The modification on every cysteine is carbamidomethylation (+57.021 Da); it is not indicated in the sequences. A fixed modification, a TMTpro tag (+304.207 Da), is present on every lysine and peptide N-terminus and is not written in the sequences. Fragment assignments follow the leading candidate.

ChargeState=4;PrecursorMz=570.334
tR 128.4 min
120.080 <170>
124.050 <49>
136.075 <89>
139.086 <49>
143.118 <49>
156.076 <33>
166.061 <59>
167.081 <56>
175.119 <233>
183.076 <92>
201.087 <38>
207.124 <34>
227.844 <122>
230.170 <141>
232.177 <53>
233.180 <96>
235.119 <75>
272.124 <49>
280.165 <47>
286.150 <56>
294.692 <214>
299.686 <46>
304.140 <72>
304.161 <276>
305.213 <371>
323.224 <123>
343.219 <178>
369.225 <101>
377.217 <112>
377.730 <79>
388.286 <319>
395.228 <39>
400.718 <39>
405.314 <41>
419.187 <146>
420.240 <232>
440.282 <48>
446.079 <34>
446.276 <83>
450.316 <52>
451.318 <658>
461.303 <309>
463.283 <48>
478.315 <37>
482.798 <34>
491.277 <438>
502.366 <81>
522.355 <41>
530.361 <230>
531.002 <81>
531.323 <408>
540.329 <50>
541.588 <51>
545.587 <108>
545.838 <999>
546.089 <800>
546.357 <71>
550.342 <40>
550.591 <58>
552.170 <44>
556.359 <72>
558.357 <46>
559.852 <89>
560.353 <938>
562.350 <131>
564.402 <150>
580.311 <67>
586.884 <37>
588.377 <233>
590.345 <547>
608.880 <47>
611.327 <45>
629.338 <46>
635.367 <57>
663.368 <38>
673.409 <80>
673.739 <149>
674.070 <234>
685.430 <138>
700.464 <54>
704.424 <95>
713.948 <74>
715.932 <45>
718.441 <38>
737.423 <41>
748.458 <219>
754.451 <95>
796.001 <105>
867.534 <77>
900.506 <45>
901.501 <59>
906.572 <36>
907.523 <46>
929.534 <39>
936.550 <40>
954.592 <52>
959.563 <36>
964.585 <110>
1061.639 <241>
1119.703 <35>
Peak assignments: 451.318: y1, 588.377: y2, 294.692: y2++, 685.430: y3, 343.219: y3++, 580.311: y7++, 420.240: b1, 491.277: b2, 590.345: b3, 1119.703: b5, 560.353: b5++, 608.880: b6++, 713.948: b8++, 754.451: y4-H3PO4, 377.730: y4-H3PO4++, 867.534: y5-H3PO4, 964.585: y6-H3PO4, 482.798: y6-H3PO4++, 1061.639: y7-H3PO4, 531.323: y7-H3PO4++, 796.001: y9-H3PO4++, 748.458: b9-H3PO4++, 463.283: a2, 562.350: a3, 545.838: parent-H3PO4++++, 207.124: internal PH-CO, 235.119: internal PH, 502.366: internal PK-CO, 530.361: internal PK, 700.464: internal AVPK, 305.213: intact tag, 546.089: parent-H3PO4++++ isotope
Proposed peptide: DAVPKPPLS[+79.9663]PHK [99%]
Modifications: phosphorylation on S9
Calculated mass: 2277.3068 Da
Bonds covered: 9 of 11
Source protein: BEN domain-containing protein 5 (BEND5, Q7L4P6)
Location: 353-364
Protein's organism: Homo sapiens
Order not fixed by the main ion series: P4-K5, P7-L8

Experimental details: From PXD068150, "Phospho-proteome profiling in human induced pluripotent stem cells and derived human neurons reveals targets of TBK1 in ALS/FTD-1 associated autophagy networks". Species sampled: Homo sapiens. The sample: method: TMTpro 18-plex, Orbitrap HCD MS2. Peptides were generated by digestion with trypsin. MS2 fragmentation method: HCD.